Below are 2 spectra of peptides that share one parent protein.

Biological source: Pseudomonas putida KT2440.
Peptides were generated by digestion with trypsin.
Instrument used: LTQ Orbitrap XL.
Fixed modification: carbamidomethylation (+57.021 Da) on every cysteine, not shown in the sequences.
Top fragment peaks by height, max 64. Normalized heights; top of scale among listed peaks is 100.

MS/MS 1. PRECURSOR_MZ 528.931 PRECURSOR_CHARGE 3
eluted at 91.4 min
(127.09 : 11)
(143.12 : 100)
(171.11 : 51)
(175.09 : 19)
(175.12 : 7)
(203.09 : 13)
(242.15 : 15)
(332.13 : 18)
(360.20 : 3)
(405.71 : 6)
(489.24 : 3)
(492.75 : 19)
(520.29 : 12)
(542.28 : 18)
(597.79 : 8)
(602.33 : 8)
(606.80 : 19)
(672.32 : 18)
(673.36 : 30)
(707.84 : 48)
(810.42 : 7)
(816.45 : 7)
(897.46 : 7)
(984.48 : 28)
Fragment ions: 175.12: y1, 360.20: y3, 489.24: y4, 602.33: y5, 673.36: y6, 810.42: y7, 405.71: y7++, 897.46: y8, 984.48: y9, 492.75: y9++, 542.28: y10++, 606.80: y11++, 672.32: y12++, 707.84: y13++, 171.11: b2, 242.15: b3, 597.79: y11-H2O++, 143.12: a2, 175.09: int AM-CO, 203.09: int AM, 332.13: int AME
Plausible peptides:
1. AVAMEVSSHALEQGR, almost certain

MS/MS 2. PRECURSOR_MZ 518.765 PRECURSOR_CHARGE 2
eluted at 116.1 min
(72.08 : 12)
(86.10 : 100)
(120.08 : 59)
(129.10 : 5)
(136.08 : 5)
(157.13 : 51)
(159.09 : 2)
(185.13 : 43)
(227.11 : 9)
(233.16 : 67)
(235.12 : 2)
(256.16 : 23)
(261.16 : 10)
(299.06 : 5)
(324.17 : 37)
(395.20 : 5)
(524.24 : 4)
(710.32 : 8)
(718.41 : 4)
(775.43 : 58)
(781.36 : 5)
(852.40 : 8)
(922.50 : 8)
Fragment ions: 227.11: y2, 324.17: y3, 395.20: y4, 524.24: y5, 710.32: y6, 781.36: y7, 852.40: y8, 185.13: b2, 256.16: b3, 157.13: a2, 235.12: int PH, 86.10: immonium L/I, 159.09: immonium W
Plausible peptides:
1. ALAAWEAPHA, almost certain

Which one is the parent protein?
UDP-N-acetylmuramoyl-L-alanyl-D-glutamate--2,6-diaminopimelate ligase (murE, Q88N81).

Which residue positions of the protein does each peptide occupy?
AVAMEVSSHALEQGR (172-186), ALAAWEAPHA (487-496).

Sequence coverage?
25 out of 496 residues (5%).